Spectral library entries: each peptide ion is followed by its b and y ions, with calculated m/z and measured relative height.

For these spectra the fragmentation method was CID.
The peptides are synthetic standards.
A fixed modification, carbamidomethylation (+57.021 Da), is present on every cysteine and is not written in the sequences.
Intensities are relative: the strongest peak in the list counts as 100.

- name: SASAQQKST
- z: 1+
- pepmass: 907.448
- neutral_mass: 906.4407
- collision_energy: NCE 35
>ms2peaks
317.146[1.00] = b4; 335.193[4.00] = y3
445.204[13.00] = b5; 463.251[8.00] = y4
573.263[46.00] = b6; 591.310[3.00] = y5
662.347[8.00] = y6; 701.358[37.01] = b7
749.379[21.00] = y7; 788.390[100.00] = b8
820.416[2.00] = y8

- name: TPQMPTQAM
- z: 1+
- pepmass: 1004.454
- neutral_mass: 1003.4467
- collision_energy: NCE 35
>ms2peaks
327.166[9.00] = b3; 349.154[2.00] = y3
450.202[1.00] = y4; 458.207[17.00] = b4
547.254[100.00] = y5; 555.260[3.00] = b5
656.307[5.00] = b6; 678.295[35.01] = y6
784.366[26.00] = b7; 806.354[13.00] = y7
855.403[41.99] = b8; 903.406[9.00] = y8

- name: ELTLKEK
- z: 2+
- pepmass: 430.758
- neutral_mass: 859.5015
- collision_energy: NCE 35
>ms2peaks
147.113[41.67] = y1; 243.134[16.66] = b2
259.171[4.17] = y4^2; 276.155[16.66] = y2
309.695[25.00] = y5^2; 344.182[16.66] = b3
357.705[16.66] = b6^2; 366.237[75.00] = y6^2
404.250[54.15] = y3; 517.334[33.33] = y4
585.361[12.50] = b5; 618.382[100.00] = y5
714.403[95.85] = b6; 731.466[16.66] = y6

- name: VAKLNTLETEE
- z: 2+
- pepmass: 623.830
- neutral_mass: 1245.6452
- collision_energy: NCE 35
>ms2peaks
277.103[12.00] = y2; 299.208[8.00] = b3
314.195[1.00] = b6^2; 370.737[1.00] = b7^2
378.151[37.01] = y3; 412.292[15.00] = b4
435.258[4.00] = b8^2; 485.782[17.00] = b9^2
507.193[60.01] = y4; 526.335[42.99] = b5
538.777[6.00] = y9^2; 550.303[28.00] = b10^2
574.296[14.00] = y10^2; 627.382[4.00] = b6
721.325[32.01] = y6; 740.466[100.00] = b7
835.368[13.00] = y7; 869.509[97.02] = b8
948.452[27.00] = y8; 970.557[62.99] = b9
1076.547[23.00] = y9; 1099.599[30.00] = b10
1147.584[4.00] = y10

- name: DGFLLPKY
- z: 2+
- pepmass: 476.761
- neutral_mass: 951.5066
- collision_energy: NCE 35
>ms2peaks
173.056[2.00] = b2; 182.081[9.00] = y1
310.176[5.00] = y2; 320.124[52.00] = b3
386.224[4.00] = b7^2; 390.736[14.00] = y6^2
407.229[100.00] = y3; 419.247[2.00] = y7^2
433.208[43.99] = b4; 520.313[72.02] = y4
546.292[66.02] = b5; 633.397[75.00] = y5
643.345[3.00] = b6; 771.440[11.00] = b7
780.465[3.00] = y6

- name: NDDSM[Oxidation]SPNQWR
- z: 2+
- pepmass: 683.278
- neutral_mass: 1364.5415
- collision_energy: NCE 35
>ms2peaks
230.077[9.00] = b2; 345.104[8.00] = b3
361.198[54.98] = y2; 432.136[9.00] = b4
467.714[2.00] = y7^2; 489.257[14.00] = y3
511.230[5.00] = y8^2; 568.743[13.00] = y9^2
579.172[24.00] = b5; 603.300[8.00] = y4
626.257[10.00] = y10^2; 666.204[49.00] = b6
700.353[100.00] = y5; 763.256[1.00] = b7
787.385[98.00] = y6; 877.299[7.00] = b8
934.420[22.00] = y7; 1005.358[27.00] = b9
1021.452[32.01] = y8; 1136.479[20.00] = y9
1191.437[14.00] = b10

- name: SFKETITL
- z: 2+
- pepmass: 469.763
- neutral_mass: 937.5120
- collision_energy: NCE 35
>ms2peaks
233.150[70.02] = y2; 235.108[14.00] = b2
346.234[10.00] = y3; 363.203[6.00] = b3
404.216[56.01] = b7^2; 426.247[9.00] = y7^2
447.281[18.01] = y4; 492.245[2.00] = b4
576.324[7.00] = y5; 593.293[12.00] = b5
704.419[42.99] = y6; 706.377[100.00] = b6
807.425[74.02] = b7

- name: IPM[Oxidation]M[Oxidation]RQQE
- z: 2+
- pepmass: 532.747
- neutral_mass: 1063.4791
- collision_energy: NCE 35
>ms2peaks
211.144[1.05] = b2; 276.119[1.05] = y2
354.161[1.05] = y5^2; 395.191[3.16] = b6^2
404.178[2.11] = y3; 427.678[8.42] = y6^2
459.220[12.63] = b7^2; 476.205[100.00] = y7^2
505.215[2.11] = b4; 560.279[1.05] = y4
661.316[2.11] = b5; 707.314[3.16] = y5
789.375[3.16] = b6; 854.349[3.16] = y6
951.402[1.05] = y7

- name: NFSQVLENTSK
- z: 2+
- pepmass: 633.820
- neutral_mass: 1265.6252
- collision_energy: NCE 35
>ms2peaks
234.145[27.00] = y2; 262.119[26.00] = b2
335.193[6.00] = y3; 349.151[6.00] = b3
449.235[22.00] = y4; 459.748[7.00] = y8^2
477.209[8.00] = b4; 503.264[13.00] = y9^2
576.278[39.99] = b5; 578.278[34.01] = y5
689.362[17.00] = b6; 691.362[62.99] = y6
790.430[35.01] = y7; 818.404[12.00] = b7
918.489[28.00] = y8; 932.447[5.00] = b8
1005.521[100.00] = y9; 1033.495[7.00] = b9
1120.527[8.00] = b10

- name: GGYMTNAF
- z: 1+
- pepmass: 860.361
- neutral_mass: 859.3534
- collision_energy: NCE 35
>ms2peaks
351.166[1.27] = y3; 452.214[6.33] = y4
510.202[7.59] = b5; 583.254[7.59] = y5
624.245[16.46] = b6; 695.282[100.00] = b7
746.318[6.33] = y6; 803.339[5.06] = y7

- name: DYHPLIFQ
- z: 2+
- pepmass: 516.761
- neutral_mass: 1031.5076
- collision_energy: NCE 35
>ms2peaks
147.076[3.00] = y1; 294.145[66.99] = y2
370.192[11.00] = b6^2; 407.229[5.00] = y3
416.156[9.00] = b3; 443.727[9.00] = b7^2
459.248[4.00] = y7^2; 617.366[12.00] = y5
626.293[8.00] = b5; 739.377[100.00] = b6
754.425[2.00] = y6; 886.446[52.00] = b7

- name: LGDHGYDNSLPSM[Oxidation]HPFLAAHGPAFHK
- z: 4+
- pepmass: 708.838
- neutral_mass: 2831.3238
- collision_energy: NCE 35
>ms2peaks
397.209[2.00] = y7^2; 423.199[1.00] = b4
431.240[2.00] = y3; 431.568[1.00] = y12^3
480.220[6.00] = b5; 514.221[7.00] = b14^3
536.738[4.00] = b10^2; 587.628[29.00] = y16^3
599.330[4.00] = y5; 625.323[3.00] = y17^3
628.781[2.00] = b12^2; 633.289[6.00] = b17^3
643.283[2.00] = b6; 646.849[4.00] = y12^2
654.333[1.00] = y18^3; 656.352[9.00] = y6
656.969[4.00] = b18^3; 680.648[2.00] = b19^3
692.348[2.00] = y19^3; 715.378[1.00] = y13^2
726.334[2.00] = b20^3; 745.341[5.00] = b21^3
758.310[4.00] = b7; 770.828[3.00] = b14^2
785.044[2.00] = y21^3; 788.896[3.00] = y14^2
793.410[3.00] = y7; 801.371[2.00] = b23^3
832.412[4.00] = y15^2; 849.738[4.00] = y23^3
850.394[6.00] = b24^3; 864.448[2.00] = y8
872.353[28.00] = b8; 880.938[100.00] = y16^2
888.080[2.00] = y24^3; 896.080[3.00] = b25^3
937.480[2.00] = y17^2; 949.431[2.00] = b17^2
959.385[16.00] = b9; 984.949[2.00] = b18^2
1020.468[8.00] = b19^2; 1072.469[14.00] = b10